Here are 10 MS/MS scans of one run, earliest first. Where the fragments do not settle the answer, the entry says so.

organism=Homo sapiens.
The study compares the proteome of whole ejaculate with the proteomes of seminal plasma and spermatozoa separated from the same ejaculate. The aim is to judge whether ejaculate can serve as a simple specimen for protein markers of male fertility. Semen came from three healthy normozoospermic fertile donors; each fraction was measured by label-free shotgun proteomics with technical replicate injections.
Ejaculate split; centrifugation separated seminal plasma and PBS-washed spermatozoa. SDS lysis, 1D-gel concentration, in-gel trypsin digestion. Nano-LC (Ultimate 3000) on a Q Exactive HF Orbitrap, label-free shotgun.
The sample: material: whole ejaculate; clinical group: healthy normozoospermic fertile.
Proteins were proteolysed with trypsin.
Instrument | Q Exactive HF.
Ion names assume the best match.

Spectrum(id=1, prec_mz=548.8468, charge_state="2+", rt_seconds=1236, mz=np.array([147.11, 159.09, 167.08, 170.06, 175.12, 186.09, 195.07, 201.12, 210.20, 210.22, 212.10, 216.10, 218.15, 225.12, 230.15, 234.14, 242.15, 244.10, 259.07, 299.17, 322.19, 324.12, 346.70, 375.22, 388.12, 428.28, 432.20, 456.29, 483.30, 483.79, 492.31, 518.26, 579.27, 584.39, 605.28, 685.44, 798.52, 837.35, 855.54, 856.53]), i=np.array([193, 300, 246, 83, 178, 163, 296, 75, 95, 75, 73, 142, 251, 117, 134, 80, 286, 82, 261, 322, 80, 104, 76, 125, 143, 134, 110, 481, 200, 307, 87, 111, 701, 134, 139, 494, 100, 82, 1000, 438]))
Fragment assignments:
| m/z | ion |
|---|---|
| 175.12 | y1 |
| 685.44 | y6 |
| 798.52 | y7 |
| 855.54 | y8 |
| 428.28 | y8 2+ |
| 242.15 | b2 |
| 299.17 | b3 |
| 225.12 | b2-NH3 |
Peptide call: QLGLPTALKR
P(correct): 0.65

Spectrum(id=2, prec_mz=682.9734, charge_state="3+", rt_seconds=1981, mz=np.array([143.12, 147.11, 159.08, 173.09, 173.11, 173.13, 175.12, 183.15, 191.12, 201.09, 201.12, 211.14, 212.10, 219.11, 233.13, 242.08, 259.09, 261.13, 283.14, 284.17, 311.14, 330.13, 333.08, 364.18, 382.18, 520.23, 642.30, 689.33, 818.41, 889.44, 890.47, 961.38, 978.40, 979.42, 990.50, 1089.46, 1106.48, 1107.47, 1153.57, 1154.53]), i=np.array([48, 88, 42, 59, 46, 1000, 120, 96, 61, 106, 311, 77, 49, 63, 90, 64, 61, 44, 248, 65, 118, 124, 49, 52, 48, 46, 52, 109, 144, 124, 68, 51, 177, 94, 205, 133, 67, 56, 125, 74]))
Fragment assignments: none
Peptide call: not identified

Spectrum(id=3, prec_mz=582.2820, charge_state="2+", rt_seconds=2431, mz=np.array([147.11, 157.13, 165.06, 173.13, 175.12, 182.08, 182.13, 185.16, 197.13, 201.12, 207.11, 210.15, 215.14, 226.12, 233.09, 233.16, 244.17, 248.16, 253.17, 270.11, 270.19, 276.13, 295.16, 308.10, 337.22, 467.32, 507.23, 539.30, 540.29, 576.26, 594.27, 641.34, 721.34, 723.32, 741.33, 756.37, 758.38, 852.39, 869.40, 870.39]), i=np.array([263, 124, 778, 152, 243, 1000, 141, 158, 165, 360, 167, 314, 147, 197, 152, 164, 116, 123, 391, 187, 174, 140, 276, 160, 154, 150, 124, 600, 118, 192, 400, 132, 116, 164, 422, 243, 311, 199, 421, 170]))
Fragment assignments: none
Peptide call: unknown

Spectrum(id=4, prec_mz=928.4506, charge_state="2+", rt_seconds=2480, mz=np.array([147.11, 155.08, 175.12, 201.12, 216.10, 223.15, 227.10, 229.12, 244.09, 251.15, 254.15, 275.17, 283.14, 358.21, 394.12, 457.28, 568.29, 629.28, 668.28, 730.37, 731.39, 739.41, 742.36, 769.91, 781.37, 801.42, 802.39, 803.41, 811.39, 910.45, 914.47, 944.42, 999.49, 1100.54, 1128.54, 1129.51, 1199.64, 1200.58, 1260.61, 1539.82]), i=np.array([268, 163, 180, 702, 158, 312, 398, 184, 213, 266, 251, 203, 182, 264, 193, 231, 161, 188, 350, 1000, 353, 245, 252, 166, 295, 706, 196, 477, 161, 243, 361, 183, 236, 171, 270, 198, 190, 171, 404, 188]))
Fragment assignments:
| m/z | ion |
|---|---|
| 147.11 | y1 |
| 275.17 | y3 |
| 730.37 | y7 |
| 801.42 | y8 |
| 1260.61 | y11 |
| 358.21 | y4-H2O |
| 244.09 | internal-GEG |
| 254.15 | internal-PGV |
Peptide call: VGEGPGVC[Carbamidomethyl]WLAPEQTAGK
P(correct): 0.75

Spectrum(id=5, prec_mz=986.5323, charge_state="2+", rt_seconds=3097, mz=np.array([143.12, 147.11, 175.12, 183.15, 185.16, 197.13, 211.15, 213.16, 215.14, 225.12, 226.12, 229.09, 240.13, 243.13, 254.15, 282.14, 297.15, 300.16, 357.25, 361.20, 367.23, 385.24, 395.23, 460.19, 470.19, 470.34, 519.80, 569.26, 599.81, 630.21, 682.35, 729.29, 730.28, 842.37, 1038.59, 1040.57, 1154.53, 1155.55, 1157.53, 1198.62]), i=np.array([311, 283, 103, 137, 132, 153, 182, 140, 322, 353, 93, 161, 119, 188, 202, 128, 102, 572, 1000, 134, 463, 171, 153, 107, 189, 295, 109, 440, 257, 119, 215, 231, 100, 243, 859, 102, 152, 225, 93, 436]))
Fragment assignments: none
Peptide call: unknown

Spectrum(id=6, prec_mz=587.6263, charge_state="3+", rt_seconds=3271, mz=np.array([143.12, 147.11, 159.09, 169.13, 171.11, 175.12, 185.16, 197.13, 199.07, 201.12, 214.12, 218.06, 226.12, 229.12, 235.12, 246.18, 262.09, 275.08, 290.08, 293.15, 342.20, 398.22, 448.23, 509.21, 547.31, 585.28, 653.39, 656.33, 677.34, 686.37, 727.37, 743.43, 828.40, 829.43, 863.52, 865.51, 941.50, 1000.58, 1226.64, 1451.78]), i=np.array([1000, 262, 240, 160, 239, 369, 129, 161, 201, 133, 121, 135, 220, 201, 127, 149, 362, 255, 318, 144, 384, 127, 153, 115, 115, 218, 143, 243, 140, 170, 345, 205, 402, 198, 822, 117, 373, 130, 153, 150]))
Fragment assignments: none
Peptide call: no peptide assigned

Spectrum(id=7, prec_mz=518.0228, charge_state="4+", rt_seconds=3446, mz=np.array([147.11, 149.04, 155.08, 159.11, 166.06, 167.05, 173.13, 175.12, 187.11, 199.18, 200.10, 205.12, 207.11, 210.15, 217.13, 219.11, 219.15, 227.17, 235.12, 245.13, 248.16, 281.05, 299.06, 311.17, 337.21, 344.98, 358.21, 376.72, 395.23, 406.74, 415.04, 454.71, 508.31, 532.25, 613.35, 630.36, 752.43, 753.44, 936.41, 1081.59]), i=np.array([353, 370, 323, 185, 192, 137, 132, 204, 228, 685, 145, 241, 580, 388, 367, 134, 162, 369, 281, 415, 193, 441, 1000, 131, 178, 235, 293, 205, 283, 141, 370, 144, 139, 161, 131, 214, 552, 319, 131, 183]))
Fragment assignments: none
Peptide call: unknown

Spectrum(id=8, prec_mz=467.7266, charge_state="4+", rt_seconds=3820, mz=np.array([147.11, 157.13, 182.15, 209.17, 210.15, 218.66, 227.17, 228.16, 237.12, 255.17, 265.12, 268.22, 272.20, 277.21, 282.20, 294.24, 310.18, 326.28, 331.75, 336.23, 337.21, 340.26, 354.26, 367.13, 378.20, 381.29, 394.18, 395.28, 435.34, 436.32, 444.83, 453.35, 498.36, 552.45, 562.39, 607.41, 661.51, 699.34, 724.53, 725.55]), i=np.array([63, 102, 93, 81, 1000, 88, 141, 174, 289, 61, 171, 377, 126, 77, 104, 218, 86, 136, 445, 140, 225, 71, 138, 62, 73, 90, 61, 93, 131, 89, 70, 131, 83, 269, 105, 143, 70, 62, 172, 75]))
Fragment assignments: none
Peptide call: no confident match

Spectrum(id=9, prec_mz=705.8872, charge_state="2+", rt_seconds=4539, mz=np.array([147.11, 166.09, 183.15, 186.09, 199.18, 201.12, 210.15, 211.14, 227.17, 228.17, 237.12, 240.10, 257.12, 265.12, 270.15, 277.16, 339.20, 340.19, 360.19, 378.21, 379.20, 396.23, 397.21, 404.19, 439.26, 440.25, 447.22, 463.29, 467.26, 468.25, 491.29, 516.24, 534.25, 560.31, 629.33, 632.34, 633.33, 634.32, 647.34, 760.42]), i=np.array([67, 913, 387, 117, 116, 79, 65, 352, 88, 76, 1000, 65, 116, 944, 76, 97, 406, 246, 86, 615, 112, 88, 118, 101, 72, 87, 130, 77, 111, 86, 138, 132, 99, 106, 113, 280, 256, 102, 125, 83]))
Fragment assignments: none
Peptide call: unknown

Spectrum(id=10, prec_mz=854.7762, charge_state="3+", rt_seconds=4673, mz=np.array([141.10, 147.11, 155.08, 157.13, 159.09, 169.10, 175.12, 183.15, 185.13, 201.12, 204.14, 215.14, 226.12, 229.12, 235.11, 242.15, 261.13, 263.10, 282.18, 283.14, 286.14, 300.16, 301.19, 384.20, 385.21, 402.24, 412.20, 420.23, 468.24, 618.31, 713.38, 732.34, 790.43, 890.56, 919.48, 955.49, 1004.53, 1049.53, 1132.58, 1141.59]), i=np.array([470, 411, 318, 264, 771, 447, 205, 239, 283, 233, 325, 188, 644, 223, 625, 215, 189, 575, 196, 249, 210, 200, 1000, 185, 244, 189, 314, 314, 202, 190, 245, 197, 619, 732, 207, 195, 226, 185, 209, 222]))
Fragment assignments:
| m/z | ion |
|---|---|
| 147.11 | y1 |
| 204.14 | y2 |
| 301.19 | y3 |
| 402.24 | y4 |
| 618.31 | y6 |
| 955.49 | y16 2+ |
| 185.13 | b2 |
| 282.18 | b3 |
| 385.21 | y4-NH3 |
| 157.13 | a2 |
| 283.14 | internal-PAN |
Peptide call: IAPANADFAFRFYYLIASETPGK
P(correct): 0.90
Mods: none; Molecular formula: C122H176N28O33; Share of listed intensity explained: 27%; Taxon: Homo sapiens